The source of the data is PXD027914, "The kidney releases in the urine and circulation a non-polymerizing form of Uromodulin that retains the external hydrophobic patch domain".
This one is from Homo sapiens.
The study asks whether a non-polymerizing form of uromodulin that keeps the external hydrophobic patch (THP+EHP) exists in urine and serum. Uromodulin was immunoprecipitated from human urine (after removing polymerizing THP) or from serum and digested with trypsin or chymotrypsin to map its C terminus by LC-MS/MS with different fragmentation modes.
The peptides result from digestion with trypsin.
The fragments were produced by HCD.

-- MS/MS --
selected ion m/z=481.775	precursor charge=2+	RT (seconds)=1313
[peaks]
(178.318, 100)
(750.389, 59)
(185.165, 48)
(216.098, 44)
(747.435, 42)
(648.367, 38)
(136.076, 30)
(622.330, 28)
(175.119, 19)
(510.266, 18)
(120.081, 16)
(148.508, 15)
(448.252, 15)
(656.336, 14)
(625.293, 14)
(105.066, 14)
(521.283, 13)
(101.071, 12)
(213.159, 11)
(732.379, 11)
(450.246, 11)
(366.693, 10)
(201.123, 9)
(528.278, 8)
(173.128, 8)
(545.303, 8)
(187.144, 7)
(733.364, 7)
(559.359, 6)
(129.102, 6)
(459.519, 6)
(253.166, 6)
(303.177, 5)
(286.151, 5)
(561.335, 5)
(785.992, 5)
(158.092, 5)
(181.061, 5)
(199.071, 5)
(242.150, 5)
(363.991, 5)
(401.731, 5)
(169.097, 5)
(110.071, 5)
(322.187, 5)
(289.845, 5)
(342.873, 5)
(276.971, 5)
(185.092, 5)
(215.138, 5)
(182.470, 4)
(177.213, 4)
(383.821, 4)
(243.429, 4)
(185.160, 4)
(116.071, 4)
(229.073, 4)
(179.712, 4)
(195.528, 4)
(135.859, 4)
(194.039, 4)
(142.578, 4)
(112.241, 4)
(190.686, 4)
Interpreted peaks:
| m/z | ion |
|---|---|
| 175.12 | y1+ |
| 303.18 | y2+ |
| 450.25 | y3+ |
| 521.28 | y4+ |
| 622.33 | y5+ |
| 750.39 | y6+ |
| 213.16 | b2+ |
| 158.09 | y1-NH3+ |
| 286.15 | y2-NH3+ |
| 732.38 | y6-H2O+ |
| 733.36 | y6-NH3+ |
| 366.69 | y6-H2O++ |
| 185.17 | a2+ |
| 101.07 | immonium Q |
| 120.08 | immonium F |
First choice: VIQTAFQR (almost certain)
Mods: none
Molecular formula: C43H71N13O12
Calculated mass: 961.5345 Da
Explained intensity: 33%
Precursor neutral mass: 961.535 Da
Residues the ladder does not order: V1-I2